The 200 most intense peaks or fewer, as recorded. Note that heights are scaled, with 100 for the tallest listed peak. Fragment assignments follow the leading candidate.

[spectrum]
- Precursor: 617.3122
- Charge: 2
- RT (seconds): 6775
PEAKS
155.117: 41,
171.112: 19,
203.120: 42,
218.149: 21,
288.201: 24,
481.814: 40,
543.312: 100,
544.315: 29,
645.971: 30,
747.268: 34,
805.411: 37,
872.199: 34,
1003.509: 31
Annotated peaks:
m/z 218.149: y2
m/z 543.312: y5
m/z 805.411: y7
m/z 1003.509: y9
m/z 203.120: a2
m/z 544.315: y5 iso1
Sequence: VMPTFDPDIAK [90%]
Modifications: none
Monoisotopic mass: 1232.6111 Da
Error: -1.0 ppm
Explained intensity: 54%
Cleavages seen: 4 of 10
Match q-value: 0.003

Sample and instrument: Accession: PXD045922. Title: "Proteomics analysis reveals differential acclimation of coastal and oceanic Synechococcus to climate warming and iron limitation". Recorded for this sample: organism: Synechococcus sp; material: cells; medium: Aquil synthetic seawater. enzyme=trypsin. The peptides were measured on Q Exactive.